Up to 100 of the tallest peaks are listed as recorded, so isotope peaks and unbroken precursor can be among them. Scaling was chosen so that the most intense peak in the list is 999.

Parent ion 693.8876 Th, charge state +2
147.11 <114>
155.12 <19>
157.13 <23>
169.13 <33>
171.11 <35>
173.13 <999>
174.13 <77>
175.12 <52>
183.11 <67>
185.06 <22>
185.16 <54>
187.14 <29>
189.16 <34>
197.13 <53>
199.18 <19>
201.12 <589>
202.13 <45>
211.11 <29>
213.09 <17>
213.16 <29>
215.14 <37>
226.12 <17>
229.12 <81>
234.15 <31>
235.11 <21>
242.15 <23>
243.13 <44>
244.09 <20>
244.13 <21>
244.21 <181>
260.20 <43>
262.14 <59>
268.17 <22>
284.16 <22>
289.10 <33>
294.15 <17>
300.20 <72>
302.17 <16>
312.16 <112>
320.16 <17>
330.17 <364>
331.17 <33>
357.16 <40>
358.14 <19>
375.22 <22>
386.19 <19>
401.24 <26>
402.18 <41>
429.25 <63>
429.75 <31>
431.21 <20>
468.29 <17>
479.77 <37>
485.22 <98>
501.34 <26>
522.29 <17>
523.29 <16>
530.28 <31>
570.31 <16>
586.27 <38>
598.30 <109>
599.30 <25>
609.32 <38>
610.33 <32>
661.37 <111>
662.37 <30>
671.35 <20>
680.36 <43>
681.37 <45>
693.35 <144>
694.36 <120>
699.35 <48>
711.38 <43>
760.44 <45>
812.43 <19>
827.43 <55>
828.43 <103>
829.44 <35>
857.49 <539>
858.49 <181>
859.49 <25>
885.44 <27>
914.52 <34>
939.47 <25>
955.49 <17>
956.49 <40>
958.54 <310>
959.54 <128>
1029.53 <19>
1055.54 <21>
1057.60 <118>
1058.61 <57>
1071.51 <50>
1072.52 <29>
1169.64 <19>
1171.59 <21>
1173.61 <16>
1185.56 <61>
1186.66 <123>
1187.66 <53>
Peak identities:
* 147.11 = y1 +K
* 260.20 = y2 +L
* 501.34 = y4 +QI
* 661.37 = y5 +C(+57.02)
* 760.44 = y6 +V
* 857.49 = y7 +P
* 429.25 = y7^2
* 958.54 = y8 +T
* 479.77 = y8^2
* 1057.60 = y9 +V
* 1186.66 = y10 +E
* 201.12 = b2 +SI
* 330.17 = b3 +E
* 530.28 = b5 +VT
* 183.11 = b2-H2O
* 312.16 = b3-H2O
* 609.32 = b6-H2O
* 173.13 = a2
* 302.17 = a3
* 169.13 = internal PV-CO
* 197.13 = internal PV
* 211.11 = internal EV-H2O
* 215.14 = internal IE-CO
* 229.12 = internal EV
* 242.15 = internal QI
* 243.13 = internal IE
* 289.10 = internal C(+57.02)Q
* 357.16 = internal PVC(+57.02)
* 402.18 = internal C(+57.02)QI
* 485.22 = internal PVC(+57.02)Q
* 598.30 = internal PVC(+57.02)QI
* 711.38 = internal PVC(+57.02)QIL
* 174.13 = a2+i
* 202.13 = b2+i
* 331.17 = b3+i
* 429.75 = y7^2+i
* 599.30 = internal PVC(+57.02)QI+i
* 662.37 = y5+i
* 858.49 = y7+i
* 859.49 = y7+2i
* 959.54 = y8+i
* 1058.61 = y9+i
* 1187.66 = y10+i
Peptide: SIEVTPVC(+57.02)QILK
How sure: very strong
Calculated monoisotopic mass: 1385.7588 Da
Error: +1.3 ppm
Matched intensity: 71%
Backbone bonds with an ion: 9 of 11
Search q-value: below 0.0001
From protein: Cation-transporting P-typeATPase, putative (EHI_065670, C4LZY3)
Residues: 884-895
Species: Entamoeba histolytica
Measured neutral mass: 1385.761 Da
Order not shown by the fragments: S1-I2, Q9-I10

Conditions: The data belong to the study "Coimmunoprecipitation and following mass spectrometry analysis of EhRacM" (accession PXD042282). Species of origin: Entamoeba histolytica HM-1:IMSS. Conditions of this sample: strain: HM-1:IMSS; material: trophozoites; genotype: HA-EhRacM overexpression; treatment: DSP crosslinking; medium: BIS medium; extract: anti-HA co-immunoprecipitation eluate. Peptides were generated by digestion with trypsin. Acquisition was done on Orbitrap Fusion Lumos.